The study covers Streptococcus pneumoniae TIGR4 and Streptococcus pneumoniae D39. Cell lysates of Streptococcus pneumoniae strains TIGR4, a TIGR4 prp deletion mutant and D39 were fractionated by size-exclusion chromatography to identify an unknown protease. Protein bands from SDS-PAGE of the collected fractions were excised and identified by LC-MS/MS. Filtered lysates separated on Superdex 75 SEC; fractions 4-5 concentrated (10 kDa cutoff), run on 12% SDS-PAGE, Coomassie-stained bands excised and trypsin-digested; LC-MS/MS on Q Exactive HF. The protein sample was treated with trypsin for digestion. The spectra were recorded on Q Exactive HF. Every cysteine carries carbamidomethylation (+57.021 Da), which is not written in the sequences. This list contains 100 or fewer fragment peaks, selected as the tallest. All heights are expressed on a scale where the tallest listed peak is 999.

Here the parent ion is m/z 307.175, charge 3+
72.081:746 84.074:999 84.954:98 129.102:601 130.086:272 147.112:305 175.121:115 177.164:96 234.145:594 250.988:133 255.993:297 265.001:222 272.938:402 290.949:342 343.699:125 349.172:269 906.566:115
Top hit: KLTEVDSK
How sure: 0.90
Theoretical neutral mass: 918.5022 Da
Matched intensity: 49%
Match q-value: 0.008
Protein match: Pneumococcal surface protein A (pspA, A0A0H2UMZ8)
Protein positions: 129-136
Order taken from the database: K1-V5
Explained peaks: 72.081 = immonium V; 129.102 = y1-H2O+; 130.086 = y1-NH3+; 147.112 = y1+; 234.145 = y2+; 349.172 = y3+